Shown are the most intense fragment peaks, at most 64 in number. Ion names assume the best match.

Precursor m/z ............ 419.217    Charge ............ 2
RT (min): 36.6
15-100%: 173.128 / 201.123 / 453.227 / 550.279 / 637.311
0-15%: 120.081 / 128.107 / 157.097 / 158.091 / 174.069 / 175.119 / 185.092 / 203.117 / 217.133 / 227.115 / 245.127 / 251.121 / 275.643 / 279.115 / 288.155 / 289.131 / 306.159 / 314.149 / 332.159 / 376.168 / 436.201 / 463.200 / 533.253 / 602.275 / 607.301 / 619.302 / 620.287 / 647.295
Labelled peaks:
mz,ion
175.119,y1
306.159,y2
453.227,y3
550.279,y4
275.643,y4++
637.311,y5
201.123,b2
288.155,b3
158.091,y1-NH3
289.131,y2-NH3
436.201,y3-NH3
533.253,y4-NH3
619.302,y5-H2O
620.287,y5-NH3
173.128,a2
157.097,int(SP-CO)
185.092,int(SP)
217.133,int(PF-CO)
245.127,int(PF)
251.121,int(FM-CO)
279.115,int(FM)
314.149,int(SPF-H2O)
332.159,int(SPF)
376.168,int(PFM)
463.200,int(SPFM)
120.081,immonium F
Peptide call: SISPFMR
P(correct): 0.99
Mods: none
Explained intensity: 94%

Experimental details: In terms of species, the sample is from Homo sapiens. Fragmentation by HCD.